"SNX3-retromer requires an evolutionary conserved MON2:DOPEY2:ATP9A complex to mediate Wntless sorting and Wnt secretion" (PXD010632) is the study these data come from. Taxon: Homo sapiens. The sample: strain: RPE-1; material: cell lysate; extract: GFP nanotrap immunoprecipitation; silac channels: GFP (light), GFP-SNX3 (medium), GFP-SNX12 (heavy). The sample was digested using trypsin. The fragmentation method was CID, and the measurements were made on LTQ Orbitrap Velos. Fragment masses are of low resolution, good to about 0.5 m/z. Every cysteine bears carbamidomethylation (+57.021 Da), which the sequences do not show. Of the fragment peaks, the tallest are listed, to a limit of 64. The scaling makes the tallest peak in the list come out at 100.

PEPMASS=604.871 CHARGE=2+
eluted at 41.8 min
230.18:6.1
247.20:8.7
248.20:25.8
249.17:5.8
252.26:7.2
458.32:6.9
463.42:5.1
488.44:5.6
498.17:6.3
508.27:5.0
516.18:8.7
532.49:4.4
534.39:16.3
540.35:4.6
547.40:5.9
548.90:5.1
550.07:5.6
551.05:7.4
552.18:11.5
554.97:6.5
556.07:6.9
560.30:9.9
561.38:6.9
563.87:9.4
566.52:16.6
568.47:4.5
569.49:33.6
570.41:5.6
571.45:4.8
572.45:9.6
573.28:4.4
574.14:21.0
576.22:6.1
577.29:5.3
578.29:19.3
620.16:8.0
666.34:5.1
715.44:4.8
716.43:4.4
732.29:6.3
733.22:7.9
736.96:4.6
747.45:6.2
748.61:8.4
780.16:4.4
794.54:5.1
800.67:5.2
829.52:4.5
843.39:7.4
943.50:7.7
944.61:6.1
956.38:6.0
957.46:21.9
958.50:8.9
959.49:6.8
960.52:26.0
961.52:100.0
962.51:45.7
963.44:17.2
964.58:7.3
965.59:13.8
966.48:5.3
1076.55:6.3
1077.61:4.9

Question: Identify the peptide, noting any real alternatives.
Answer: K(+4)LTELGTVDPK(+4)
Probability correct: 0.99

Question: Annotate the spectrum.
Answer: 230.18 -> y2-H2O, 248.20 -> y2, 458.32 -> b4-H2O, 572.45 -> b5-NH3, 573.28 -> b5-NH3 iso1, 620.16 -> y6, 715.44 -> y7-H2O, 733.22 -> y7, 747.45 -> b7, 829.52 -> b8-NH3, 943.50 -> b9-H2O, 961.52 -> b9, 962.51 -> b9 iso1, 1076.55 -> y10, 1077.61 -> y10 iso1

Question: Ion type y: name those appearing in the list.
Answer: y2, y6, y7 and y10.

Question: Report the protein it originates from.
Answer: Ras GTPase-activating-like protein IQGAP1 (IQGAP1, P46940), residues 1465 to 1475.

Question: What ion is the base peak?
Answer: The signal at m/z 961.52 corresponds to b9, namely the first 9 residues (KLTELGTVD), charge 1+.

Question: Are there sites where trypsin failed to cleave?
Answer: No missed cleavages.